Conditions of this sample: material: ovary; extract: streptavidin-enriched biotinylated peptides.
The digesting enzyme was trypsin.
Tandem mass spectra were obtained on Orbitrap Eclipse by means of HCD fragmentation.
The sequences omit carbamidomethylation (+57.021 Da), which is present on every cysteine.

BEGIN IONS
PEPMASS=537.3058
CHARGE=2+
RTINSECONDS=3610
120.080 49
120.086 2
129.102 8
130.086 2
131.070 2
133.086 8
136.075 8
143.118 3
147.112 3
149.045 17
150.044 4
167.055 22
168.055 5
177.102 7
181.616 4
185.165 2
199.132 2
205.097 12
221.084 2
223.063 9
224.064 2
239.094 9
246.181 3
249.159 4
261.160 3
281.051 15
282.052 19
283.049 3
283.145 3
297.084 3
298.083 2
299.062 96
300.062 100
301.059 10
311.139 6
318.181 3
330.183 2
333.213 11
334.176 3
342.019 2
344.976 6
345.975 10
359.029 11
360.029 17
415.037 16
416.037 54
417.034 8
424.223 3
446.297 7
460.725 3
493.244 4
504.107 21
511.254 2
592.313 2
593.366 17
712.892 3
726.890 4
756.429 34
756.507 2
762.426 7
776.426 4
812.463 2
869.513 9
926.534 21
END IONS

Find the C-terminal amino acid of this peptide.
Lysine, written K.

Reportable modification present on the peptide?
None to report.

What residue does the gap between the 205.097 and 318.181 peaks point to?
The observed gap, 113.084, agrees with the residue mass of leucine or isoleucine (L/I), 113.084.

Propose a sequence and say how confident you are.
FGIYFLSVK, 0.99

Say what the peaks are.
120.08 Imm-F
756.43 y6
926.53 y8
593.37 y5
205.10 b2
333.21 y3
869.51 y7
136.08 Imm-Y
129.10 y1-H2O
446.30 y4
177.10 a2
147.11 y1
246.18 y2
318.18 b3
424.22 int(IYF)
334.18 int(GIY)
511.25 int(YFLS)
130.09 y1-NH3

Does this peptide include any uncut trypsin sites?
It has none.